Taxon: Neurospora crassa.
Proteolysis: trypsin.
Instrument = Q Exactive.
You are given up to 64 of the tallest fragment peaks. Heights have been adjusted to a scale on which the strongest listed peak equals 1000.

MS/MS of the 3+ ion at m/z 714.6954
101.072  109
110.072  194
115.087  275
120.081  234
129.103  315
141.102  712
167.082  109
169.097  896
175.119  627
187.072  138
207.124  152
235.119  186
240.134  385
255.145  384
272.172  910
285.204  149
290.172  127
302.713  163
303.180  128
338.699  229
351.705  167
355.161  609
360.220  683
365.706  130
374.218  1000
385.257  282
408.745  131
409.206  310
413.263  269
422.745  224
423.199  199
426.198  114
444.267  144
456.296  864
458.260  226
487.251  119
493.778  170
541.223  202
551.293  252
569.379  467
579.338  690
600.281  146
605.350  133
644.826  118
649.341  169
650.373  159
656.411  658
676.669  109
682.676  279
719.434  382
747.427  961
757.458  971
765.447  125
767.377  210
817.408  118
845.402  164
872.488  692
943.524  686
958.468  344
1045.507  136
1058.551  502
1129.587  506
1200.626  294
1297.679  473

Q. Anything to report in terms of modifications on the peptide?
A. Yes, the peptide is modified: phosphorylation on S5.

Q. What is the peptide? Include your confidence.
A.
- KRQPS(ph)PAPAADADTSIAIPR (99%)

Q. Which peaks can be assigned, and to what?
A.
  101.072 imm. Q
  141.102 internal PA-CO
  169.097 internal PA
  175.119 y1
  187.072 internal AD
  240.134 internal APA
  255.145 y2-NH3
  272.172 y2
  285.204 b2
  290.172 b5-H3PO4²⁺
  338.699 b6-H3PO4²⁺
  355.161 internal PAAD
  374.218 b7-H3PO4²⁺
  385.257 y3
  413.263 b3
  422.745 b8-H3PO4²⁺
  426.198 internal PAADA
  456.296 y4
  458.260 b9-H3PO4²⁺
  493.778 b10-H3PO4²⁺
  541.223 internal PAADAD
  551.293 b11-H3PO4²⁺
  569.379 y5
  579.338 b5-H3PO4
  600.281 b11²⁺
  649.341 y13²⁺
  656.411 y6
  747.427 b7-H3PO4
  757.458 y7
  817.408 a7
  845.402 b7
  872.488 y8
  943.524 y9
  1058.551 y10
  1129.587 y11
  1200.626 y12
  1297.679 y13

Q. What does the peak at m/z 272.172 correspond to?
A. The ion y2 gives the peak at m/z 272.172; it corresponds to the last 2 residues (PR), charge 1+.